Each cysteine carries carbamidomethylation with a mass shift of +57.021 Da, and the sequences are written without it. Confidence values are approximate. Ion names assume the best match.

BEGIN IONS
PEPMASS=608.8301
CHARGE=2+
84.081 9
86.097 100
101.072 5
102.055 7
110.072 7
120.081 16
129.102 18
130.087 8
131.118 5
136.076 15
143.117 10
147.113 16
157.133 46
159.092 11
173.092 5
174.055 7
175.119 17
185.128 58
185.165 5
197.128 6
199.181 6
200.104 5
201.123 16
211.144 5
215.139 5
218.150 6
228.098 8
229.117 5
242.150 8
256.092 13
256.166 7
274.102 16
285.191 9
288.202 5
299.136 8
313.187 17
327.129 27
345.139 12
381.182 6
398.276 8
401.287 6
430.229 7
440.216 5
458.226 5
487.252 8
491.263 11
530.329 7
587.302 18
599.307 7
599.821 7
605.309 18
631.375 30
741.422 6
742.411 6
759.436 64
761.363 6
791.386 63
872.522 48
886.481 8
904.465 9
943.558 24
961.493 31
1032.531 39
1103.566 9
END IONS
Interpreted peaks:
84.081  K-17 immonium
86.097  L/I immonium
129.102  y1-18
130.087  y1-17
147.113  y1
157.133  a2
159.092  W immonium
185.128  b2
200.104  AAG internal
201.123  y2-17
218.150  y2
242.150  AGI internal
256.166  b3
285.191  a4
313.187  b4
491.263  y4
599.821  p-18^2
605.309  y5
791.386  y6
904.465  y7
961.493  y8
1032.531  y9
1103.566  y10
Candidates, best first:
  LAAGIWNCLAK: 0.99
Modified residues: only the fixed ones
Elemental formula: C55H89N15O14S
Calculated mass: 1215.6434 Da
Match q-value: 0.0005
Measured neutral mass: 1215.646 Da

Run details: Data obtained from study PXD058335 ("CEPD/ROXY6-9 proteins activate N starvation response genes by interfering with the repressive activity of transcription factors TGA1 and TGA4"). Taxon: Arabidopsis thaliana. Experimental condition: strain: Col-0; material: root; treatment: biotin 150 µM, 1 h; extract: streptavidin pull-down of biotinylated proteins. Proteolytic enzyme: trypsin. The peptides were measured on Q Exactive HF. Fragment m/z values are singly charged equivalents where a charge could be assigned, and as recorded otherwise.